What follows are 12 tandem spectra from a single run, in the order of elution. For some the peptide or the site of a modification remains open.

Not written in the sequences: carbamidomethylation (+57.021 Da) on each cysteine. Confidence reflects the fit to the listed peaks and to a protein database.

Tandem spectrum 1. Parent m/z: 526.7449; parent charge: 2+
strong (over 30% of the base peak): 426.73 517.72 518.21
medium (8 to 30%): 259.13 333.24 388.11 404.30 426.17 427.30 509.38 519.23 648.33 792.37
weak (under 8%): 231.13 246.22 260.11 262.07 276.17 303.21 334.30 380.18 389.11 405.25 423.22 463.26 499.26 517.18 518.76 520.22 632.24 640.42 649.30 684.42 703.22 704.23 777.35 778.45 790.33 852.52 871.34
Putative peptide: QFEEDASVK, almost certain, 99%
Mods: none
Mass error: -6.6 ppm
From protein: Small ribosomal subunit protein uS10 domain-containing protein (AB1Y20_010731, A0AB34ITM2)
Protein positions: 18-26
Residues the ladder does not order: Q1-F2, E4-D5, V8-K9
Fragment annotation: y2 +VK = 246.22 | y3 +S = 333.24 | y4 +A = 404.30 | y6 +ED = 648.33 | y7 +E = 777.35 | b2 +QF = 276.17 | b5 +EED = 649.30 | y7-18(2+) = 380.18 | b2-17 = 259.13 | b3-17 = 388.11 | b4-17 = 517.18 | b5-17 = 632.24 | b6-17 = 703.22 | b7-17 = 790.33 | p-18(2+) = 517.72 | b6-17+i = 704.23 | y7+i = 778.45

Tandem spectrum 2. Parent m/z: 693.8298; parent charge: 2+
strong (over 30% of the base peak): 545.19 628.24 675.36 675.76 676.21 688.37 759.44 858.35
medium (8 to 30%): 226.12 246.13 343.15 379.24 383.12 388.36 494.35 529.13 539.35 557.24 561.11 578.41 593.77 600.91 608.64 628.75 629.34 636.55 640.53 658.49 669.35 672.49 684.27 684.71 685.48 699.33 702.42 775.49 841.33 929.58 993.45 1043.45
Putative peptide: AEAEGAVANGEAAAR, almost certain, 99%
Mods: none
Mass error: -6.1 ppm
From protein: Cux N-terminal domain-containing protein (AB1Y20_023355, A0AB34JF75)
Protein positions: 1147-1161
Residues the ladder does not order: A3-G5, N9-E11, A14-R15
Fragment annotation: y2 +AR = 246.13 | y4 +AA = 388.36 | y7 +NGE = 688.37 | y8 +A = 759.44 | y9 +V = 858.35 | y10 +A = 929.58 | y13(2+) +AEG = 593.77 | y14(2+) +E = 658.49 | b6 = 529.13 | b7 +V = 628.24 | b8 +A = 699.33 | y6-17 = 557.24 | b4-18 = 383.12 | p-18(2+) = 684.71

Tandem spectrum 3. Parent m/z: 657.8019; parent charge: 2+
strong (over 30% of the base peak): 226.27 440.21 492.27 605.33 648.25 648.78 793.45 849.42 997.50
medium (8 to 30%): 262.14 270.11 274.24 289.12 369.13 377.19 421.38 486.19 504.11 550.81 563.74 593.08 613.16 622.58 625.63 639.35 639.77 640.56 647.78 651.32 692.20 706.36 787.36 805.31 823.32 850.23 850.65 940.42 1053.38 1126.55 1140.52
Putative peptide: STEGM[+15.9949]STIAM[+15.9949]VR, almost certain, 99%
Mods: oxidation on M5 and oxidation on M10
Mass error: -4.8 ppm
From protein: Mitochondrial-processing peptidase subunit alpha (AB1Y20_007074, A0AB34J273)
Protein positions: 102-113
Residues the ladder does not order: S1-T2, A9-M10
Fragment annotation: y2 +VR = 274.24 | y4 +AM[+15.9949] = 492.27 | y5 +I = 605.33 | y6 +T = 706.36 | y7 +S = 793.45 | y8 +M[+15.9949] = 940.42 | y9 +G = 997.50 | y10 +E = 1126.55 | y10(2+) = 563.74 | b8 = 823.32 | b11 +AM[+15.9949]V = 1140.52 | b5-18 = 504.11 | b7-18 = 692.20 | b8-18 = 805.31 | p-18(2+) = 648.78

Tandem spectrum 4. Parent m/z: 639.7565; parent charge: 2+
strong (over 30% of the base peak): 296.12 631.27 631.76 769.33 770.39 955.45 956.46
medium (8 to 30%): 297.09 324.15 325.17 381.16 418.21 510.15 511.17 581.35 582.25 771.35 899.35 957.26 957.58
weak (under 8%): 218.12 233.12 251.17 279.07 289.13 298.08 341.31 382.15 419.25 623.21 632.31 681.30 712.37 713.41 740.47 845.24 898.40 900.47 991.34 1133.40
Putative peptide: CYGEGMYEAAK, almost certain, 99%
Mods: only the fixed ones
Mass error: -5.6 ppm
From protein: Clathrin heavy chain (AB1Y20_005212, A0AB34J4Q6)
Protein positions: 606-616
Residues the ladder does not order: C1-Y2, A10-K11
Fragment annotation: y2 +AK = 218.12 | y3 +A = 289.13 | y4 +E = 418.21 | y5 +Y = 581.35 | y6 +M = 712.37 | y7 +G = 769.33 | y8 +E = 898.40 | y9 +G = 955.45 | b2 +CY = 324.15 | b3 +G = 381.16 | b4 +E = 510.15 | a2 = 296.12

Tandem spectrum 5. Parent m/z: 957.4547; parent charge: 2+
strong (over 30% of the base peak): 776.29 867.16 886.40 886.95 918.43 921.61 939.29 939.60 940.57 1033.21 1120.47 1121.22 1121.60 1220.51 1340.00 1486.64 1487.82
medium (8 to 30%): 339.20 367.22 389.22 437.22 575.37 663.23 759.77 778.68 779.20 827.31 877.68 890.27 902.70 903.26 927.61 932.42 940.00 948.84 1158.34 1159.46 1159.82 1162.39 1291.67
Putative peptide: AAPSTPVAVSEEAEGEGQGK, highly likely, 90%
Mods: none
Mass error: -3.4 ppm
From protein: Uncharacterized protein (AB1Y20_020700, A0AB34JUD1)
Protein positions: 64-83
Residues the ladder does not order: P3-T5, P6-V9, E11-E14, G15-E16, G17-K20
Fragment annotation: y4 = 389.22 | y6 +GE = 575.37 | y10 = 1033.21 | y11 +S = 1120.47 | y15 = 1486.64 | y18(2+) +PST = 886.40 | y18-18(2+) = 877.68 | b9-18 = 776.29 | y15+i = 1487.82

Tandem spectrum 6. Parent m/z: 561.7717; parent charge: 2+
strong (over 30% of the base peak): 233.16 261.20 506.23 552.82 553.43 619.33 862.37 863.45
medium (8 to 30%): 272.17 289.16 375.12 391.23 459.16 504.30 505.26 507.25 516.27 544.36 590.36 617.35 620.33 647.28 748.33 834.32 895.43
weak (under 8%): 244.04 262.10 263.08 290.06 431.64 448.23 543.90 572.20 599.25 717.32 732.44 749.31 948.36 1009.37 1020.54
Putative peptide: LFNEIDTDR, almost certain, 99%
Mods: none
Mass error: -5.7 ppm
From protein: Calmodulin (AB1Y20_019248, A0AB34JUG6)
Protein positions: 408-416
Residues the ladder does not order: T7-D8
Fragment annotation: y3 +TDR = 391.23 | y4 +D = 506.23 | y5 +I = 619.33 | y6 +E = 748.33 | y7 +N = 862.37 | y7(2+) = 431.64 | y8 +F = 1009.37 | b2 +LF = 261.20 | b4 +NE = 504.30 | b5 +I = 617.35 | b6 +D = 732.44 | b8 +TD = 948.36 | y2-18 = 272.17 | b5-18 = 599.25 | a2 = 233.16 | b3 or y6(2+) = 375.12 | p-18(2+) = 552.82 | y4+i = 507.25 | y5+i = 620.33 | y6+i = 749.31 | y7+i = 863.45

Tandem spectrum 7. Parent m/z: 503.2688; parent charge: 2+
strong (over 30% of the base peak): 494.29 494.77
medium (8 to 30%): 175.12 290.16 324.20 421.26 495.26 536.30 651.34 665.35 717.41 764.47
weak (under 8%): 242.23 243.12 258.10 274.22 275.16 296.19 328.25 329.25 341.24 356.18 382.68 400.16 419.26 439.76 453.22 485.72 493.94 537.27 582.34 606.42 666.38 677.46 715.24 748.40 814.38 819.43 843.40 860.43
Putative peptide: DAAAAFLAAGK, almost certain, 99%
Mods: none
Mass error: -6.0 ppm
From protein: RNA-editing substrate-binding complex 6 protein domain-containing protein (AB1Y20_007967, A0AB34IV93)
Protein positions: 96-106
Residues the ladder does not order: D1-A2, F6-K11
Fragment annotation: y6 = 606.42 | y7 +A = 677.46 | y8 +A = 748.40 | y9 +A = 819.43 | b5 = 400.16 | y4-18 = 328.25 | p-18(2+) = 494.29

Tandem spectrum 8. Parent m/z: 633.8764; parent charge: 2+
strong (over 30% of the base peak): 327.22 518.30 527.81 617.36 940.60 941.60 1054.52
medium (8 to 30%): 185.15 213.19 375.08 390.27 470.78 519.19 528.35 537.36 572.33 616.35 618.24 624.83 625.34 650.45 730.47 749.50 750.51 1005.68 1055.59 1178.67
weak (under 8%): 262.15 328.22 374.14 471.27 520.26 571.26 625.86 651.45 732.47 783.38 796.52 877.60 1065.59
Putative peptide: VLNPLLVQQSR, almost certain, 99%
Mods: none
Mass error: -5.8 ppm
From protein: PKZILLA-1 giant polyketide synthase (PKZILLA-1, A0AB34IYJ6)
Residues the ladder does not order: V1-L2, P4-L5, S10-R11
Fragment annotation: y2 +SR = 262.15 | y3 +Q = 390.27 | y4 +Q = 518.30 | y5 +V = 617.36 | y6 +L = 730.47 | y8 +PL = 940.60 | y8(2+) = 470.78 | y9 +N = 1054.52 | y9(2+) = 527.81 | b2 +VL = 213.19 | b3 +N = 327.22 | b5 +PL = 537.36 | b6 +L = 650.45 | b7 +V = 749.50 | b8 +Q = 877.60 | b9 +Q = 1005.68 | b7-17 = 732.47 | a2 = 185.15 | p-18(2+) = 624.83 | y4+i = 519.19 | y5+i = 618.24 | b6+i = 651.45 | b7+i = 750.51 | y8+i = 941.60 | y9+i = 1055.59

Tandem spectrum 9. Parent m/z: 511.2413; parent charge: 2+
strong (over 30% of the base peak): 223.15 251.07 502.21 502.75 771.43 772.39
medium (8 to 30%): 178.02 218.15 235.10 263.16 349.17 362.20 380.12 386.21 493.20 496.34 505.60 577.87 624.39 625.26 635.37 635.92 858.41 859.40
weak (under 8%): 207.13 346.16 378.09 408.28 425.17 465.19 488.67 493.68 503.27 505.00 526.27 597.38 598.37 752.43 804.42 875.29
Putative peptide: YSFQFMAK, almost certain, 99%
Mods: none
Mass error: -5.7 ppm
From protein: fumarate hydratase (AB1Y20_002565, A0AB34J9P3)
Protein positions: 200-207
Residues the ladder does not order: none
Fragment annotation: y2 +AK = 218.15 | y3 +M = 349.17 | y4 +F = 496.34 | y5 +Q = 624.39 | y6 +F = 771.43 | y6(2+) = 386.21 | y7 +S = 858.41 | b2 +YS = 251.07 | b4 +FQ = 526.27 | b6 +FM = 804.42 | b7 +A = 875.29 | b3-18 = 380.12 | a2 = 223.15 | p-18(2+) = 502.21 | y6+i = 772.39 | y7+i = 859.40

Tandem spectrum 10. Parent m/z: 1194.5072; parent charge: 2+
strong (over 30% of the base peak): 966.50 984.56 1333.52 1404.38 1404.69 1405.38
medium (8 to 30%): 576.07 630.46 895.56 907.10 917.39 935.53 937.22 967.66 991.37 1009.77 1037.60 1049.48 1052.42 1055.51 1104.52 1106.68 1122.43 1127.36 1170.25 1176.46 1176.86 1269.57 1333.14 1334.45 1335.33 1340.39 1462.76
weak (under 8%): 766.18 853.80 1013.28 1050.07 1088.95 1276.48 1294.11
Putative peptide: IFEEGPPTIAPDDTFCEM[+15.9949]M[+15.9949]R, about even, 60%; something unlisted, about even, 40%
Fragment annotation: y10 = 1333.52 | y11 +A = 1404.38 | y15(2+) = 907.10 | y16(2+) +G = 935.53 | b5 = 576.07 | b9 = 984.56 | b10 +A = 1055.51 | y8-17 = 1104.52 | b9-18 = 966.50 | b10-18 = 1037.60 | b9-18+i = 967.66 | y10+i = 1334.45

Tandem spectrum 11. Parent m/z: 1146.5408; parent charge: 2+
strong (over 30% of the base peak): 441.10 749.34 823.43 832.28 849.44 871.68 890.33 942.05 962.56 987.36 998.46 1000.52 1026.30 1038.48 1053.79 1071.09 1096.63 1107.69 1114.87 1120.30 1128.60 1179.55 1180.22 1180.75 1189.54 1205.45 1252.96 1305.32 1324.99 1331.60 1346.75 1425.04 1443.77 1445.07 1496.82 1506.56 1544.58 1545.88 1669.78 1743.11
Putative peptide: ALYDSPTPELDQLPEPYESK, highly likely, 90%
Mods: none
Mass error: -7.6 ppm
From protein: Dynein heavy chain (AB1Y20_006588, A0AB34J026)
Protein positions: 3402-3421
Residues the ladder does not order: A1-P6, T7-L10, D11-Q12, P14-E15, P16-K20
Fragment annotation: y7 = 849.44 | y8 +L = 962.56 | y10 +DQ = 1205.45 | y14(2+) = 823.43 | b13 = 1443.77 | b15 +PE = 1669.78

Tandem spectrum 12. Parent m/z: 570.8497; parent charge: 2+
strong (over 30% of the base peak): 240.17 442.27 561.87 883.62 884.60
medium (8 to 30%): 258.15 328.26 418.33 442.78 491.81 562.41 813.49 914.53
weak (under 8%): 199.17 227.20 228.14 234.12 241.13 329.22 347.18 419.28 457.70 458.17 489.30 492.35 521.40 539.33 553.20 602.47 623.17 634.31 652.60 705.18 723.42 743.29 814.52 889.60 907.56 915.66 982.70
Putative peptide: ASVPALLAAISK, almost certain, 99%
Mods: none
Mass error: -5.7 ppm
From protein: Galactokinase (AB1Y20_021964, A0AB34JGH7)
Protein positions: 352-363
Residues the ladder does not order: A1-S2, P4-L6, S11-K12
Fragment annotation: y2 +SK = 234.12 | y3 +I = 347.18 | y4 +A = 418.33 | y5 +A = 489.30 | y6 +L = 602.47 | y9 +PAL = 883.62 | y9(2+) = 442.27 | y10 +V = 982.70 | y10(2+) = 491.81 | b3 +ASV = 258.15 | b6 +PAL = 539.33 | b8 +LA = 723.42 | b10 +AI = 907.56 | b3-18 = 240.17 | b6-18 = 521.40 | b7-18 = 634.31 | b10-18 = 889.60 | p-18(2+) = 561.87 | y4+i = 419.28 | y9+i = 884.60

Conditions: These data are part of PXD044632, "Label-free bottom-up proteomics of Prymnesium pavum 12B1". Organism(s): Prymnesium parvum. Sample conditions: strain: 12B1; material: lyophilized cell pellet; extract: tryptic peptides (urea/SDS lysate). Peptides were generated by digestion with trypsin. Spectra from Orbitrap Fusion, fragmentation method CID. Fragment masses are of low resolution, good to about 0.5 m/z.